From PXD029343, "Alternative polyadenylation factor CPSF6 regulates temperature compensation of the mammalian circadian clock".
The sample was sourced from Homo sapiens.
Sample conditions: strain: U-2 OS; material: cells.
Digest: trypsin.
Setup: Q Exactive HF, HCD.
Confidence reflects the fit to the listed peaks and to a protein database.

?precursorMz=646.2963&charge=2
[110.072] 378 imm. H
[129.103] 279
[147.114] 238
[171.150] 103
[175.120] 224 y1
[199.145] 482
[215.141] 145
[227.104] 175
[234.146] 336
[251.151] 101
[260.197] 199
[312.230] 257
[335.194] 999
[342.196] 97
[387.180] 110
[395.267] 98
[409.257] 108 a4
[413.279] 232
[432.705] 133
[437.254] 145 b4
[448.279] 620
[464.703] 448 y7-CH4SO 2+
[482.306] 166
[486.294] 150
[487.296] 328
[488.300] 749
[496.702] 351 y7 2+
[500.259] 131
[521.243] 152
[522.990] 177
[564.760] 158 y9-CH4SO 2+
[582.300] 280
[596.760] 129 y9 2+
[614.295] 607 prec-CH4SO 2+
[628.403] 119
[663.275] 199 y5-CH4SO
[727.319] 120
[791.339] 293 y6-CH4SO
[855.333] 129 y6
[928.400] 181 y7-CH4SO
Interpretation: VSIHQM[Oxidation]EM[Oxidation]ER
Posterior probability: 0.90
Chemical formula: C51H86N16O19S2; Mass error: +6.5 ppm; Bonds covered: 4 of 9; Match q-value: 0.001; Measured neutral mass: 1290.578 Da; Order not fixed by the main ion series: S2-I3, Q5-E9